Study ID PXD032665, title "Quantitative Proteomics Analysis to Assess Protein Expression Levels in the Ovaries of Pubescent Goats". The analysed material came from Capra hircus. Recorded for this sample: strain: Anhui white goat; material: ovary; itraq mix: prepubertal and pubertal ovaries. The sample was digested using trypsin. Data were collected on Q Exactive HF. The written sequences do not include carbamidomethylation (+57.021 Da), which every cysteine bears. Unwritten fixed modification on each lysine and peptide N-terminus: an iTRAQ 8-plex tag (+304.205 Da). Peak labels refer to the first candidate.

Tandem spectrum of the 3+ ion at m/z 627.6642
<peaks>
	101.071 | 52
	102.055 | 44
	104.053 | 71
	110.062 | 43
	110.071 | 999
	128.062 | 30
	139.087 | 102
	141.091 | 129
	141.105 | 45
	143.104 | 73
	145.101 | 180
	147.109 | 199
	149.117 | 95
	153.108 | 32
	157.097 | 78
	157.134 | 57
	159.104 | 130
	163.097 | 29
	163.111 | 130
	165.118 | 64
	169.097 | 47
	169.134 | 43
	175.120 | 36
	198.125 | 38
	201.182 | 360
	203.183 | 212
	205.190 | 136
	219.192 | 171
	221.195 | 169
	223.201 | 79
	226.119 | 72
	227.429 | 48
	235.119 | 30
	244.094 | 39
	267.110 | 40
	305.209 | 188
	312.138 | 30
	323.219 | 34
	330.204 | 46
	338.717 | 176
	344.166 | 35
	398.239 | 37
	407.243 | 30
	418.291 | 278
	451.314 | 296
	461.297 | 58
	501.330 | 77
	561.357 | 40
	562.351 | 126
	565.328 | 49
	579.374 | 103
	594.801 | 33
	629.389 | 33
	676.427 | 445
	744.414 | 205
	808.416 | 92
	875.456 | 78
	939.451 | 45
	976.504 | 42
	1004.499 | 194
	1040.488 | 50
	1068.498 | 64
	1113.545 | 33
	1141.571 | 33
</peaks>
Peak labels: y1 = 451.314, y2 = 579.374, y3 = 676.427, y3++ = 338.717, y4++ = 407.243, y7++ = 594.801, b1 = 418.291, b2 = 565.328, b4 = 808.416, b5 = 939.451, b6 = 1068.498, y2-NH3 = 562.351, y3-NH3++ = 330.204, b2-CH4SO = 501.330, b3-CH4SO = 629.389, b4-CH4SO = 744.414, b5-CH4SO = 875.456, b6-CH4SO = 1004.499, internal PQ-CO = 198.125, internal PQ = 226.119, internal HP = 235.119, internal QD = 244.094, immonium Q = 101.071, immonium E = 102.055, immonium M = 104.053, immonium H = 110.071, tag ion = 305.209
Possible peptides: {"LM(ox)QDMEHPQK": 0.99}
Mods: oxidation on M2
Chemical formula: C66[13C]14H133N21[15N]2O24S2
Precursor mass error: -2.0 ppm
Explained intensity: 55%
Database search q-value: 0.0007
Precursor neutral mass: 1879.971 Da
Residues whose order the peaks leave open: none